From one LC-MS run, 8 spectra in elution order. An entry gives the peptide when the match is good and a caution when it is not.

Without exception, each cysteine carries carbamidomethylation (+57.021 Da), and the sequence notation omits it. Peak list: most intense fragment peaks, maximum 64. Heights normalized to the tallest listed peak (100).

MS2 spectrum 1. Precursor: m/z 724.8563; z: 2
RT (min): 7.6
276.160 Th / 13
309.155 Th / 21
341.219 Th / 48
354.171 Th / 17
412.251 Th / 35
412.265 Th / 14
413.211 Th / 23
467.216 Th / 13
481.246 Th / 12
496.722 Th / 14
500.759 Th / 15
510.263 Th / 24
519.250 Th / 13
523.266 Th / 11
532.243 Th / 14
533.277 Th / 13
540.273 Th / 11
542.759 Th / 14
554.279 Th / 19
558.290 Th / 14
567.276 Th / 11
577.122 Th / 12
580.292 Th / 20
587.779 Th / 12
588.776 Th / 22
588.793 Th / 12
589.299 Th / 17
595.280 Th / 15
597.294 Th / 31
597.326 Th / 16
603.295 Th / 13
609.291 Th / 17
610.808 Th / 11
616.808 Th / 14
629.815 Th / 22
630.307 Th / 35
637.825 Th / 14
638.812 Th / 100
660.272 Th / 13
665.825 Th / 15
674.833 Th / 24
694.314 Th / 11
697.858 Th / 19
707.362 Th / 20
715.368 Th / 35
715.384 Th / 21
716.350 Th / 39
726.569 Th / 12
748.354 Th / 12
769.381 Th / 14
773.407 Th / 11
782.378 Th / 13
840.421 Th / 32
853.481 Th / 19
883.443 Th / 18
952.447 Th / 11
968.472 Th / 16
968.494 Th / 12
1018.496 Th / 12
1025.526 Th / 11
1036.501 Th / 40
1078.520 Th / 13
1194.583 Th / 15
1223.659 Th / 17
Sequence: TAT(-18.01)PQQAQEVHEK (confidence 85%)
Elemental formula: C61H97N19O22
Calculated mass: 1447.7056 Da
Bond coverage: 7 of 12
Matched peaks: 276.16 y2, 309.16 internal T(-18.01)PQ, 413.21 y3, 481.25 b5, 588.79 y10-NH3 2+, 589.30 y10-NH3 2+ M+1, 597.29 y10 2+, 609.29 b6, 629.82 y11-H2O 2+, 630.31 y11-NH3 2+, 638.81 y11 2+, 665.83 y12-NH3 2+, 716.35 precursor-NH3 2+, 769.38 y6, 840.42 y7, 968.47 y8, 1018.50 b10-H2O, 1036.50 b10, 1078.52 y9-H2O

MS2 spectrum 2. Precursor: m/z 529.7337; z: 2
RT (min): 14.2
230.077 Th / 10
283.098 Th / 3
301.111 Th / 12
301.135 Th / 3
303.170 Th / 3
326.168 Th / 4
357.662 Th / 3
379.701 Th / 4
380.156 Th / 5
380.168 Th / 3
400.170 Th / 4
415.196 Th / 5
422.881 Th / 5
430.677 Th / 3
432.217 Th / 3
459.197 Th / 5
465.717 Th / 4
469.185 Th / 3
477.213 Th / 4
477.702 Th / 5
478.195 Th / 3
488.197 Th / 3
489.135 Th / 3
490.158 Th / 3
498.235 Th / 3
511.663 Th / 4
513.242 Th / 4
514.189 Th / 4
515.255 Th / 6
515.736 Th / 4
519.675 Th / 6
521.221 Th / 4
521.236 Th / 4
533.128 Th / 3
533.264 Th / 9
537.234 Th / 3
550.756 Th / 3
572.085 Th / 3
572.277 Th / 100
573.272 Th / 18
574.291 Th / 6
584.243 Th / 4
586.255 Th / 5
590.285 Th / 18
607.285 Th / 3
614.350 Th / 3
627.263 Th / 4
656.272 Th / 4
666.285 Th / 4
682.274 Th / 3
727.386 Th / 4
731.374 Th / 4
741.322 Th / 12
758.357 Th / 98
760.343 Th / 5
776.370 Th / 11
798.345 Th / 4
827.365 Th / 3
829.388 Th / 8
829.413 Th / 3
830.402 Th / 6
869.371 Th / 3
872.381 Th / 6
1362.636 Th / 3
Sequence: none found

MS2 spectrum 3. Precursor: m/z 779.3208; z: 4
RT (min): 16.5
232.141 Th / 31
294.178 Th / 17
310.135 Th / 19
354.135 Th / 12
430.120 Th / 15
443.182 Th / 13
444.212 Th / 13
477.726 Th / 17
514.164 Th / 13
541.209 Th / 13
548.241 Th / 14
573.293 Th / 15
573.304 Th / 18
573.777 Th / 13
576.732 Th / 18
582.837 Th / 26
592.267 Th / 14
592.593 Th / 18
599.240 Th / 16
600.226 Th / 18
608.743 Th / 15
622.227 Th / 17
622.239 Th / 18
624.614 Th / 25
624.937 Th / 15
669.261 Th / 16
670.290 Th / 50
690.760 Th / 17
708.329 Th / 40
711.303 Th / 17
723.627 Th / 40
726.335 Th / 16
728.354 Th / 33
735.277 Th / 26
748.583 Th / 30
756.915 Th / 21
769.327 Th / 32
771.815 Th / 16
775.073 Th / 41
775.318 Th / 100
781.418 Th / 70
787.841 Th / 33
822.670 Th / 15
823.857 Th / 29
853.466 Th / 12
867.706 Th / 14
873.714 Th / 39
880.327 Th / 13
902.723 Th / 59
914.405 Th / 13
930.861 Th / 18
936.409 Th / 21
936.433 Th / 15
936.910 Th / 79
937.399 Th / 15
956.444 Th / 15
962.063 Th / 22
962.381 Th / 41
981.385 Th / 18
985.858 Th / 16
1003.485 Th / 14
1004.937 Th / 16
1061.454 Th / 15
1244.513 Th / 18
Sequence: CEHSQ(-17.03)ALHCHPEACGPDATCVNRPDGR (confidence 35%)
Matched peaks: 232.14 y2, 444.21 y4, 514.16 b4, 548.24 internal LHCH, 592.27 y16 3+, 622.24 b10 2+, 624.61 y17 3+, 670.29 y18 3+, 723.63 y19 3+, 735.28 b12 2+, 769.33 y20 3+, 775.07 precursor-NH3 4+, 775.32 precursor-NH3 4+ M+1, 787.84 y14 2+, 867.71 y23 3+, 936.41 y17 2+, 956.44 y8-NH3, 1004.94 y18 2+

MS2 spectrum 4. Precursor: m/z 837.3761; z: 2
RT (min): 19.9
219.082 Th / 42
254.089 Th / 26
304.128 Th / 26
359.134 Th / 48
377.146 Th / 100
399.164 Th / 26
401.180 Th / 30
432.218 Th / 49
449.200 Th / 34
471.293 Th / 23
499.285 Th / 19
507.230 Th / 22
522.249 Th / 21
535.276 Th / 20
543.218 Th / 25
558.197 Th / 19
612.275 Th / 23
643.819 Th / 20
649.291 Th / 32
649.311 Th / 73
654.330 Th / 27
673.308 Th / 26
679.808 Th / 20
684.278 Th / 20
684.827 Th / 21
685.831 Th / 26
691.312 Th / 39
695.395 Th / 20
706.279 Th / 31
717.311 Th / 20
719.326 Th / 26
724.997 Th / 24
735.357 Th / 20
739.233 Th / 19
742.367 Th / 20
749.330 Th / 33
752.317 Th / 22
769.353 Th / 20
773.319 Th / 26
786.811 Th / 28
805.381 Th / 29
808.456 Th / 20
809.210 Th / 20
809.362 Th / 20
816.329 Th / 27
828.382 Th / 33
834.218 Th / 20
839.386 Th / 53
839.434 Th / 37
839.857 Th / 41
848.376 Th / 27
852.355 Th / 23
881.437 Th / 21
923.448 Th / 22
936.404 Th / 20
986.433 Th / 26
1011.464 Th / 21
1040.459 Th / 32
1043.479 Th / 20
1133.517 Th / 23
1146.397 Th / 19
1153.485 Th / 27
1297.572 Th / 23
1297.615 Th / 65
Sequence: M(+15.99)ASAPASYGSTTTKPMG (confidence 55%)
Matched peaks: 219.08 b2, 304.13 y3, 359.13 b4-H2O, 377.15 b4, 649.31 y13 2+, 684.83 y14 2+, 719.33 y15-H2O 2+, 735.36 y7, 805.38 y8-NH3, 828.38 precursor-H2O 2+, 852.36 b9, 1297.62 y13

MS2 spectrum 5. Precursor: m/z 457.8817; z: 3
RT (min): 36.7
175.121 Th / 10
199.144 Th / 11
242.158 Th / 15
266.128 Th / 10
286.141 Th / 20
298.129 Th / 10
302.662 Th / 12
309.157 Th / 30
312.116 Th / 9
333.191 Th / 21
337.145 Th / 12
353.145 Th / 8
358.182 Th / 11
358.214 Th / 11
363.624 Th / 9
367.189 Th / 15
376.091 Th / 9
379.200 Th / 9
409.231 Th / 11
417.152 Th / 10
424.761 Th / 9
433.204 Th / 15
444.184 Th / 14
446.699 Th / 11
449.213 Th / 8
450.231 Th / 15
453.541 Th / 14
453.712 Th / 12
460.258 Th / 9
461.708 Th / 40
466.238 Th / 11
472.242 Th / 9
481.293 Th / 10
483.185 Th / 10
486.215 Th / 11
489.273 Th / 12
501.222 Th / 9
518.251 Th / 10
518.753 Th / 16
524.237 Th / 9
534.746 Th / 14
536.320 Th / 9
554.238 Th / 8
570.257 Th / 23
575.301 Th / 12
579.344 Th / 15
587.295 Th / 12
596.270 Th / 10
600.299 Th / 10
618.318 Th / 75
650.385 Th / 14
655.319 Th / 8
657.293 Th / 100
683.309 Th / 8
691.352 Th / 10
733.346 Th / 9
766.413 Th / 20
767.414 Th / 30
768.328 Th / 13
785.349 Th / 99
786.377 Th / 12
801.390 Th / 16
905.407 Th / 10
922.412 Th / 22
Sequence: (+26.02)-YFLHQSHEER (confidence 85%)
Calculated mass: 1370.6367 Da
Bond coverage: 8 of 9
Matched peaks: 175.12 y1, 309.16 a2, 358.18 b5 2+, 433.20 y3, 450.23 b3, 461.71 y7 2+, 466.24 internal LHQS, 483.19 internal SHEE, 518.25 y8 2+, 534.75 b8 2+, 570.26 y4, 587.30 b4, 657.29 y5, 768.33 y6-NH3, 785.35 y6, 922.41 y7

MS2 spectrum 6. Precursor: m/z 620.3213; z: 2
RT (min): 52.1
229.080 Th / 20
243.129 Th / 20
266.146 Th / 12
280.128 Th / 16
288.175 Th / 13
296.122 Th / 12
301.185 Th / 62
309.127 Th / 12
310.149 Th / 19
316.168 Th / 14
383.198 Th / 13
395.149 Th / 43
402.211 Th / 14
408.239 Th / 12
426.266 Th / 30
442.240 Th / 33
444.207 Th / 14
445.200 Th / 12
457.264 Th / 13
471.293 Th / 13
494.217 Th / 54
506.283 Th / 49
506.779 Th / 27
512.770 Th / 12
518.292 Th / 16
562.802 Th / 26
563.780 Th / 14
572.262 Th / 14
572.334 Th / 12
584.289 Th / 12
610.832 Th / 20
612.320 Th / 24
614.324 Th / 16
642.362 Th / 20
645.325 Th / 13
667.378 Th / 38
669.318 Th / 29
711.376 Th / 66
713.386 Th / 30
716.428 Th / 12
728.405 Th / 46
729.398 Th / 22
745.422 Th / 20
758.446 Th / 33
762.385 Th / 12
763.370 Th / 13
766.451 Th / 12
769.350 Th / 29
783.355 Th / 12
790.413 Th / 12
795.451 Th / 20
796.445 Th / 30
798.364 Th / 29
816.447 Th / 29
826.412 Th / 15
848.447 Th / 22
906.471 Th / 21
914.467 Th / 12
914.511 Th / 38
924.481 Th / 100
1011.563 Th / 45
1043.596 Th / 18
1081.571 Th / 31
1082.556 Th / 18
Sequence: (+26.02)-DSPSVWAAVPGK (confidence 40%)
Matched peaks: 229.08 b2, 301.19 y3, 395.15 b4-H2O, 471.29 y5, 494.22 b5-H2O, 506.28 y10 2+, 711.38 y7-NH3, 728.41 y7, 769.35 b7, 914.51 y9, 1011.56 y10, 1081.57 y11-NH3

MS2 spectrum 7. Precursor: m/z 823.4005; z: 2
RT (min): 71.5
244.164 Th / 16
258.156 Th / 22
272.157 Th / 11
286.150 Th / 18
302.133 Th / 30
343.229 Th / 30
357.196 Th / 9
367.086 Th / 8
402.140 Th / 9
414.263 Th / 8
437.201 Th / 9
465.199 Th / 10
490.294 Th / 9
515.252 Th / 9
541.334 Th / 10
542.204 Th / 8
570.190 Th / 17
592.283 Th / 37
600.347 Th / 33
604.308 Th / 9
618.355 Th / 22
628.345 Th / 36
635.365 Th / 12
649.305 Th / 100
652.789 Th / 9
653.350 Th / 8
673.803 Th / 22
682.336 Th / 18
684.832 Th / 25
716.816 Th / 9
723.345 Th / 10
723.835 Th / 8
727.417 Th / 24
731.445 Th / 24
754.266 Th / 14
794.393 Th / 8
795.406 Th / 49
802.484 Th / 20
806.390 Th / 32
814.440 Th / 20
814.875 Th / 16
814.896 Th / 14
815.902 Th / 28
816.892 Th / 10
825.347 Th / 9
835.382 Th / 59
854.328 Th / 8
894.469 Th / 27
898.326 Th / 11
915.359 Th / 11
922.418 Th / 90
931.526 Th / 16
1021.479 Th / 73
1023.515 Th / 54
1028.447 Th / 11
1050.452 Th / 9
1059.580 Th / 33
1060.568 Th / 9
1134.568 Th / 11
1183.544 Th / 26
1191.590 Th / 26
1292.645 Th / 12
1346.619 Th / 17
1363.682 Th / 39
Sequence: NN(+0.98)GNWQEALQFVPK (confidence 85%); or NNGN(+0.98)WQEALQFVPK (confidence 5%); or N(+0.98)NGNWQEALQFVPK (confidence 5%)
Elemental formula: C74H108N20O23
Calculated mass: 1644.7896 Da
Bond coverage: 8 of 13
Matched peaks (best match): 244.16 y2, 343.23 y3, 490.29 y4, 570.19 b5-NH3, 618.36 y5, 731.45 y6, 802.48 y7, 814.90 precursor-NH3 2+, 898.33 b8-NH3, 915.36 b8, 931.53 y8, 1028.45 b9, 1059.58 y9

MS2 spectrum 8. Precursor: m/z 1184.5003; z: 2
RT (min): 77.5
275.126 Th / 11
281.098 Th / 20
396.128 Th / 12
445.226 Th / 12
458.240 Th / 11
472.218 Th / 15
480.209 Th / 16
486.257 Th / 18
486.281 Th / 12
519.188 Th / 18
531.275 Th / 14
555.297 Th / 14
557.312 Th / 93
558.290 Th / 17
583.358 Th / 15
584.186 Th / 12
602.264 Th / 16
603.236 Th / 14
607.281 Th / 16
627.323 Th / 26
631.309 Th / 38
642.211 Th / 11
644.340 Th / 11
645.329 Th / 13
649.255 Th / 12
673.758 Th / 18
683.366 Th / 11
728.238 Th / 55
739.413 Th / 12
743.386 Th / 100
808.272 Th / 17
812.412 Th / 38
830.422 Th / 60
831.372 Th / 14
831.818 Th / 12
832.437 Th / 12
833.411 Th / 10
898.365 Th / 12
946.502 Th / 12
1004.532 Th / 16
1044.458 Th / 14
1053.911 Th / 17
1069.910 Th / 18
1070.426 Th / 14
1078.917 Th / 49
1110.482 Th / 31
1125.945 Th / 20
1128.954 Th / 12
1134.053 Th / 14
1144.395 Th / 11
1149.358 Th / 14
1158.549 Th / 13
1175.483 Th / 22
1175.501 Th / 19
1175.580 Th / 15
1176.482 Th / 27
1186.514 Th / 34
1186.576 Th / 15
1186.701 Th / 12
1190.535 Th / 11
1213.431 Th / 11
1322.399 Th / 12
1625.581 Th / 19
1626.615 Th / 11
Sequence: IVCLAWSPDNEHFASGGMDMM (confidence 90%)
Elemental formula: C101H150N26O32S4
Calculated mass: 2366.9792 Da
Bond coverage: 8 of 20
Specificity: one end was not made by the enzyme
Matched peaks: 281.10 y2, 396.13 y3, 458.24 internal LAWS, 486.28 b4, 557.31 b5, 584.19 y5, 728.24 y7, 743.39 b6, 812.41 b7-H2O, 830.42 b7, 1044.46 b19 2+, 1069.91 y19-NH3 2+, 1175.48 precursor-H2O 2+, 1625.58 y15

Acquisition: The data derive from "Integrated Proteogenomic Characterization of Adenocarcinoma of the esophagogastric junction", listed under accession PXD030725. The sample was obtained from Homo sapiens. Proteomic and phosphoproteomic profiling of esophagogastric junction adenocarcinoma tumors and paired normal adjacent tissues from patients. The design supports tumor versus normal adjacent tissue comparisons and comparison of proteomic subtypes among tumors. Tissue ground under liquid nitrogen, lysed, TCA precipitated, trypsin digested; phosphopeptides enriched by IMAC; nanoElute reversed-phase gradient, timsTOF Pro in PASEF mode. Conditions of this sample: material: esophagogastric junction tissue. Enzyme: trypsin.